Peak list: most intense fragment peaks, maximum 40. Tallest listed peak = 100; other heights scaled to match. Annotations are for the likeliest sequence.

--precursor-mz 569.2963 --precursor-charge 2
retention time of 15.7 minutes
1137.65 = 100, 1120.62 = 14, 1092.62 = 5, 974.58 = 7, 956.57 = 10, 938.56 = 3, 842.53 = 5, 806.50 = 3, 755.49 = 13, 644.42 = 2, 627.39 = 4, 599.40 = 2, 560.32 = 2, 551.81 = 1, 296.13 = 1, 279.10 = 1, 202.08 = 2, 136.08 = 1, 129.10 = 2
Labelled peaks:
296.13,y2
279.10,y2-NH3
136.08,imm Y
Likeliest peptide: RKSKPNMNY [low]
Neutral mass: 1136.578 Da

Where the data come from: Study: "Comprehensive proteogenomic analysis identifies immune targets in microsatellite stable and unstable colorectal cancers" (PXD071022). Derived from Homo sapiens. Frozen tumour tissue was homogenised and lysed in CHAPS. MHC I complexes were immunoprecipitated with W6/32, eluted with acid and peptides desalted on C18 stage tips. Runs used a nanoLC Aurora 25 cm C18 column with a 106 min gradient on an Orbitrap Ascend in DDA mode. Recorded for this sample: material: primary tumor tissue (colon); clinical group: colorectal adenocarcinoma; extract: HLA class I peptides (W6/32 immunoprecipitation). Digestion enzyme: none used. Instrument: Orbitrap Ascend.